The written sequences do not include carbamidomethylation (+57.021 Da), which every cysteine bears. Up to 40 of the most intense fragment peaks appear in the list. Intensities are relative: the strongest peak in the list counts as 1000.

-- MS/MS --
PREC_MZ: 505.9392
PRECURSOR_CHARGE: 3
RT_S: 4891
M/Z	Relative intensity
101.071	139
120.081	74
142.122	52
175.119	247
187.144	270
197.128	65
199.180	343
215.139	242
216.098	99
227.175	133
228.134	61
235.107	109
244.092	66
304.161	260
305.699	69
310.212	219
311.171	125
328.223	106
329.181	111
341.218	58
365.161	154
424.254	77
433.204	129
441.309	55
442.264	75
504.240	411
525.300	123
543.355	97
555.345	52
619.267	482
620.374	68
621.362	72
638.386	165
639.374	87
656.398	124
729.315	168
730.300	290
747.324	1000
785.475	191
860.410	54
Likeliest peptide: LTILNTIQDAEER
Probability: 99%
Precursor mass error: +1.1 ppm
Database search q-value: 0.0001
Protein's organism: Marchantia polymorpha
Observed mass: 1514.796 Da
Residues the ladder does not order: L1-T2
Annotation: Q immonium 101.07, y1 175.12, a2 187.14, b2-H2O 197.13, internal IL-CO 199.18, b2 215.14, internal NT 216.10, internal IL 227.18, internal LN 228.13, internal QD 244.09, y2 304.16, b3-H2O 310.21, internal LNT-H2O 311.17, b3 328.22, internal LNT 329.18, internal ILN 341.22, y6-H2O^2 365.16, y3 433.20, b4 441.31, internal TILN 442.26, y4 504.24, b5 555.35, y5 619.27, b6-H2O 638.39, b6-NH3 639.37, b6 656.40, y6-H2O 729.32, y6-NH3 730.30, y6 747.32, y7 860.41

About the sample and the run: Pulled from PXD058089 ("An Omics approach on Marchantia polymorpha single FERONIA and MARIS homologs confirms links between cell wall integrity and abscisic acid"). Sample organism: Marchantia polymorpha. Conditions of this sample: run type: fraction series; material: thallus with rhizoids; pooled conditions: Tak-1, Tak-2, Mpfer-1, Mpmri-1; extract: strong cation exchange fractionation; fraction: SCX fraction 7. The digest was prepared with trypsin. The spectra come from Q Exactive Plus, and fragmentation was by HCD.